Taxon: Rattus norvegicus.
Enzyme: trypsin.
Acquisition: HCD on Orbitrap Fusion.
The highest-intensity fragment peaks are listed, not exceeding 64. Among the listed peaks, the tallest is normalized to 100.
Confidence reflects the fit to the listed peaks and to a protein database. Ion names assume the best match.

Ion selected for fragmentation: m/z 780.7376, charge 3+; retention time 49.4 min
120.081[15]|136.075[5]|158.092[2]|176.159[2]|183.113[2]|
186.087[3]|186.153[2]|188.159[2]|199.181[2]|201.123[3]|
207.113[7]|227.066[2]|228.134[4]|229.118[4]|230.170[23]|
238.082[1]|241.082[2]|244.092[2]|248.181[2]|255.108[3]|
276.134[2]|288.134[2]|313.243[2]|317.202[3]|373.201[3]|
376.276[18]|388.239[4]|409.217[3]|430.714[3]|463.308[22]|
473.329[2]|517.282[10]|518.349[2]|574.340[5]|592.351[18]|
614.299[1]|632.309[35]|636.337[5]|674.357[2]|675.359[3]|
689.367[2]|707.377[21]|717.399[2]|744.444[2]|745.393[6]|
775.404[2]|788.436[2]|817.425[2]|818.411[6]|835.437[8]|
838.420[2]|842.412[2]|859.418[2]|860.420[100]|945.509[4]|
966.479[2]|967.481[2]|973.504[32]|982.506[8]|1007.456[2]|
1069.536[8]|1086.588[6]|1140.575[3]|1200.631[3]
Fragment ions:
- 376.276: y1+ +K[TMT6plex]
- 463.308: y2+ +S
- 592.351: y3+ +E
- 707.377: y4+ +D
- 835.437: y5+ +Q
- 982.506: y6+ +F
- 1069.536: y7+ +S
- 1140.575: y8+ +A
- 317.202: b1+ +[TMT6plex]-S
- 388.239: b2+ +A
- 517.282: b3+ +E
- 632.309: b4+ +D
- 745.393: b5+ +L
- 860.420: b6+ +D
- 973.504: b7+ +L
- 1086.588: b8+ +L
- 1200.631: b9+ +N
- 574.340: y3-H2O+
- 689.367: y4-H2O+
- 817.425: y5-H2O+
- 818.411: y5-NH3+
- 409.217: y5-H2O++
- 614.299: b4-H2O+
- 842.412: b6-H2O+
- 717.399: a5+
- 945.509: a7+
- 158.092: internal NA-CO
- 186.087: internal NA
- 201.123: internal DL-CO
- 228.134: internal LN
- 229.118: internal DL
- 244.092: internal QD
- 276.134: internal FQ
- 120.081: imm. F
- 230.170: whole tag
Hits: {"[TMT6plex]-SAEDLDLLNASFQDESK[TMT6plex]": 0.99}
Modified residues: a TMT 6/10/11-plex tag on the N-terminus and a TMT 6/10/11-plex tag on K17 | Molecular formula: C95[13C]8H164N22[15N]2O37 | Share of listed intensity explained: 85% | Backbone bonds with an ion: 16 of 16 | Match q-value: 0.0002 | From protein: Synaptojanin-1 (Synj1, Q62910) | Organism: Rattus norvegicus | Neutral mass: 2339.191 Da